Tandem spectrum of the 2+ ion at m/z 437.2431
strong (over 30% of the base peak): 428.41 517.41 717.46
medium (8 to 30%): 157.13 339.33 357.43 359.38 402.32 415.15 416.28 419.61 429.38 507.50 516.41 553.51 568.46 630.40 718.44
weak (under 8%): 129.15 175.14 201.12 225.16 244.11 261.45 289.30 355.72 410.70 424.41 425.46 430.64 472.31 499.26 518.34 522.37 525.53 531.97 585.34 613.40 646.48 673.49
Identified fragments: 175.14 = y1, 289.30 = y2, 402.32 = y3, 517.41 = y4, 630.40 = y5, 717.46 = y6, 359.38 = y6²⁺, 157.13 = b2, 244.11 = b3, 472.31 = b5, 585.34 = b6, 499.26 = y4-H2O, 613.40 = y5-NH3, 339.33 = b4-H2O, 129.15 = a2, 428.41 = prec-H2O²⁺, 518.34 = y4 13C, 718.44 = y6 13C
First choice: GVSLDINR (99%)
Elemental formula: C36H64N12O13
Error: +0.1 ppm
Explained intensity: 63%
Precursor neutral mass: 872.472 Da

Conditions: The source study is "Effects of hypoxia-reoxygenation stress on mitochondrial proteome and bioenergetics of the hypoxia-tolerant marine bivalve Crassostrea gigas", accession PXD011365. The origin of the sample is Magallana gigas. Experimental condition: material: gill mitochondria; extract: phosphoprotein-enriched mitochondrial proteins. The proteins were cleaved with trypsin. Expect fragment mass errors of up to 0.5 m/z.